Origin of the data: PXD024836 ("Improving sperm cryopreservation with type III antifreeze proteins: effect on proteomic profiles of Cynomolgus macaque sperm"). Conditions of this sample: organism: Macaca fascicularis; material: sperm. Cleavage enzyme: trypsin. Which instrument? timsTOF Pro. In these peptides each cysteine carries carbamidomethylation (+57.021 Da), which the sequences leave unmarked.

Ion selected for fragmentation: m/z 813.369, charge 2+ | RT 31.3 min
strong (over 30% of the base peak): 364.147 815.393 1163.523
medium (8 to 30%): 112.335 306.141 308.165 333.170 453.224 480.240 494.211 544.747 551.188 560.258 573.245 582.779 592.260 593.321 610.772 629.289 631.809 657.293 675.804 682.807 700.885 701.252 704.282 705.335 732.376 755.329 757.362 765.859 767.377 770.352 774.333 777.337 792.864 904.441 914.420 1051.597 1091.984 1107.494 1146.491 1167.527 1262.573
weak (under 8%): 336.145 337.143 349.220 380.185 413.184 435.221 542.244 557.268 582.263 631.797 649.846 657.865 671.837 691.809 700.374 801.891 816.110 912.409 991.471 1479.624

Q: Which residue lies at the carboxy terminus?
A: The residue is lysine (K).

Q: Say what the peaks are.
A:
mz,ion
333.17,y3
364.15,b3
435.22,int(SSIF)
480.24,y4
544.75,y10-H2O^2+
582.26,y11^2+
593.32,y5
631.80,y12^2+
704.28,b7-H2O
705.34,y13^2+
767.38,y7
904.44,y8
991.47,y9
1146.49,b11
1163.52,y11
1262.57,y12
1479.62,b14

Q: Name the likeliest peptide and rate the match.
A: TDFVGDSHSSIFDAK, probability 0.99

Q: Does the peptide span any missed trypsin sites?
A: It has none.

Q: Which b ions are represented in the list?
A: b3, b11 and b14.

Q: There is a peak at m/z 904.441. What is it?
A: The peak at m/z 904.441 belongs to y8, i.e. the last 8 residues (HSSIFDAK), charge 1+.

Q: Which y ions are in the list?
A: y3, y4, y5, y7, y8, y9, y11, y12 and y13.